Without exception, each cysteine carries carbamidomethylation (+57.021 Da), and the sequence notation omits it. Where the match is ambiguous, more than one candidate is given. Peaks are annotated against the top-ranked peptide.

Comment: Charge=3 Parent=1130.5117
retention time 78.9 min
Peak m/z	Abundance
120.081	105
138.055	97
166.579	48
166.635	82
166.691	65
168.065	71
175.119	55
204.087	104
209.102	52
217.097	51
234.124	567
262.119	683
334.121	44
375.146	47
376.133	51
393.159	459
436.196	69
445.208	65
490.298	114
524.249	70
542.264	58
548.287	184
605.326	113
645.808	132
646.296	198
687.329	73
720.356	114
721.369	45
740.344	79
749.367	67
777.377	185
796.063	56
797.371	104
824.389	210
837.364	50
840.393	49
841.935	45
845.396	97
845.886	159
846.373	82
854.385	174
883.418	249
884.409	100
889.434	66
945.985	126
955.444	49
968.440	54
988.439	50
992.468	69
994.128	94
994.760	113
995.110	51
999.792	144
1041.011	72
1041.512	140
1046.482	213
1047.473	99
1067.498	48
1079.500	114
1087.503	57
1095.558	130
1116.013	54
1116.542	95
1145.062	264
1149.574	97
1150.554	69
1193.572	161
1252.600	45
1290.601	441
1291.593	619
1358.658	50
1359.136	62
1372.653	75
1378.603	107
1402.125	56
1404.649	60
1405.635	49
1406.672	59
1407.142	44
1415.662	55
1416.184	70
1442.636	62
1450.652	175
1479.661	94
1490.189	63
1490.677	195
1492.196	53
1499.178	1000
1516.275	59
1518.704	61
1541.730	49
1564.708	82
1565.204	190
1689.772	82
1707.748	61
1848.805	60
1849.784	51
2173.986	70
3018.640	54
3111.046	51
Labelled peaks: y1 175.119, y4 490.298, y5 605.326, y6 720.356, y7 883.418, y8 1046.482, y10 1290.601, y10^2+ 645.808, y11 1404.649, y12 1518.704, y15 1848.805, y18 2173.986, y18^2+ 1087.503, y23^2+ 1402.125, y24^2+ 1450.652, y25^2+ 1499.178, y25^3+ 999.792, y26^2+ 1564.708, b2 262.119, b3 393.159, b7 837.364, b9 1079.500, b13 1541.730, y25-18^2+ 1490.189, y25-17^2+ 1490.677, b3-18 375.146, b3-17 376.133, a2 234.124, internal PPSY 445.208, F immonium 120.081, y10 isotope 1291.593, y26^2+ isotope 1565.204
Call: NFMPPSYIEHPLDSNENNPFYYDDTTLR
Conf.: near certain, 99%
Mods: none
Molecular formula: C152H213N37O50S
Monoisotopic mass: 3388.4983 Da
Error: +4.4 ppm
Backbone bonds with an ion: 17 of 27
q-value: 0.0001
Species: Mus musculus
Precursor neutral mass: 3388.513 Da
Stretches of unproven order: N1-F2, S6-Y7, I8-E9, P11-D13, S14-E16, P19-F20, T25-L27

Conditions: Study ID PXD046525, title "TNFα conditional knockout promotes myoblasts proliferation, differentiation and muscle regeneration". Biological source: Mus musculus. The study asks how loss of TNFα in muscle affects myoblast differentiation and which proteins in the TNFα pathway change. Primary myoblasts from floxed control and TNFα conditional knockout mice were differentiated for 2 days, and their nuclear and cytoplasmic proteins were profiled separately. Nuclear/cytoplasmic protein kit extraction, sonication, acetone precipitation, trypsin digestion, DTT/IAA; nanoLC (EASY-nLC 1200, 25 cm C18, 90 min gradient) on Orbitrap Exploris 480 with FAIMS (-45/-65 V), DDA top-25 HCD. Sample conditions: material: primary myoblasts; genotype: floxed control (Tnf flox); time: 2 days differentiation; extract: cytoplasmic protein fraction. Enzyme: trypsin. The peptide ions were fragmented by HCD; the mass spectrometer was Orbitrap Exploris 480.